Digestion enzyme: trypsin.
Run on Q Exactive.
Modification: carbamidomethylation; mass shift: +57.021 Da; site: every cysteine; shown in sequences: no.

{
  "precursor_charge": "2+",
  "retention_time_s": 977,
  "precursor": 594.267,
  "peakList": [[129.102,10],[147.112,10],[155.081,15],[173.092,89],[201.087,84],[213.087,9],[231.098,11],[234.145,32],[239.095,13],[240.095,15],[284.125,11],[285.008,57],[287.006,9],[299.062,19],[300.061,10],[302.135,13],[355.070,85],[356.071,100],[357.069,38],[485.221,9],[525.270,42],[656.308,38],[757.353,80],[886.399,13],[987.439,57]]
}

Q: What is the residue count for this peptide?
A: 10 residues.

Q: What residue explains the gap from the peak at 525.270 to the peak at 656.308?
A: The residue mass of methionine (M) is 131.040, which matches the gap of 131.038.

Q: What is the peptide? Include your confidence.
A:
  AETETMYQSK, probability 0.99

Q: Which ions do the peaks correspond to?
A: 147.112 (y1), 234.145 (y2), 525.270 (y4), 656.308 (y5), 757.353 (y6), 886.399 (y7), 987.439 (y8), 201.087 (b2), 302.135 (b3), 129.102 (y1-H2O), 485.221 (y8-H2O^2), 284.125 (b3-H2O), 173.092 (a2), 213.087 (internal-ET-H2O), 231.098 (internal-ET)